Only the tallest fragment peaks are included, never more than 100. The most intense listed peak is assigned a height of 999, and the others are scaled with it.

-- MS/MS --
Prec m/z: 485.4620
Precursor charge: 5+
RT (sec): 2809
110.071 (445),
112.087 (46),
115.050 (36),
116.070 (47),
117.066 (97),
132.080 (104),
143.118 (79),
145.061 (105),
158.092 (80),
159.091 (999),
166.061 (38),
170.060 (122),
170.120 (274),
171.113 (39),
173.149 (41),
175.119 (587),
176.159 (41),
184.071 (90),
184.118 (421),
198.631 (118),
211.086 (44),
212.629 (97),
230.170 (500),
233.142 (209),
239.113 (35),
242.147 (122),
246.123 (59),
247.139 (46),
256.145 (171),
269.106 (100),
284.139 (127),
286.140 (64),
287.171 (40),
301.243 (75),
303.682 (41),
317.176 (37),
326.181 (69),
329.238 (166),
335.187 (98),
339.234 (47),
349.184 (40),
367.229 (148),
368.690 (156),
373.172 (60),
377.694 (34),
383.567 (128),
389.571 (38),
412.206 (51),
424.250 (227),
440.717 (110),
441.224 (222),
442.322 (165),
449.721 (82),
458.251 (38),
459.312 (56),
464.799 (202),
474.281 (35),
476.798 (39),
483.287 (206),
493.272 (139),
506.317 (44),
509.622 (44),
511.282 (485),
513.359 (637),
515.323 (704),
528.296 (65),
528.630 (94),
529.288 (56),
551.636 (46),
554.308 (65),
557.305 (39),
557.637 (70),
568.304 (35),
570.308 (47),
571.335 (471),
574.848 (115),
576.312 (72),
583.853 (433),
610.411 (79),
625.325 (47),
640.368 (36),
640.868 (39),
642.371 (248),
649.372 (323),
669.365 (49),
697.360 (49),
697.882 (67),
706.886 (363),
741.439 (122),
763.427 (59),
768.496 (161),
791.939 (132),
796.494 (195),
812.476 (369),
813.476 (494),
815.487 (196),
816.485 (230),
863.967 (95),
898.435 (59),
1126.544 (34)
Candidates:
1. [TMT6plex]-HGSWGSGLDMHTK[TMT6plex]PWIR (99%)
Molecular formula: C104[13C]8H169N29[15N]2O27S
Share of listed intensity explained: 64%
Protein's organism: Mus musculus
Measured neutral mass: 2422.274 Da
Residues the ladder does not order: W15-I16
Fragment assignments:
immonium W 159.091
y6++ 515.323
y1+ 175.119
intact tag 230.170
b3+ 511.282
y4+ 571.335
immonium H 110.071
y7++ 583.853
b1++ 184.118
y9++ 706.886
y8++ 649.372
b2+ 424.250
a3+ 483.287
y5++ 464.799
b3++ 256.145
b5-H2O++ 368.690
b1+ 367.229
b3-H2O+ 493.272
y11++ 791.939
internal PW 284.139
y7-H2O++ 574.848
b7-H2O++ 440.717
internal GS 145.061
internal MH 269.106
internal GS-CO 117.066
b2++ 212.629
y13++ 863.967
y11+++ M+1 528.630
b7++ 449.721
y1-NH3+ 158.092
internal GL-CO 143.118
y13+++ 576.312
y12+++ M+1 557.637
y9-H2O++ 697.882
y4-NH3+ 554.308
y11+++ 528.296
internal GLD 286.140
internal SGLD 373.172
y10++ 763.427
b7+ 898.435
internal TK[TMT6plex] 459.312
b6-H2O++ 412.206
a4+ 669.365
b4+ 697.360
a1+ 339.234
immonium R-NH3 112.087
b3-H2O++ 247.139
y6-H2O++ 506.317
b4++ 349.184
internal GL 171.113
y8-H2O++ M+1 640.868
y12+++ 557.305
y7+++ 389.571
y8-H2O++ 640.368
internal HT 239.113
y3+ 474.281
b9+ 1126.544
b5++ 377.694

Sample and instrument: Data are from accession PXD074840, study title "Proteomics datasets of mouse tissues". Material from Mus musculus was analysed. The peptides come from proteins digested with trypsin. The peptide ions were fragmented by HCD; the mass spectrometer was Orbitrap Exploris 240.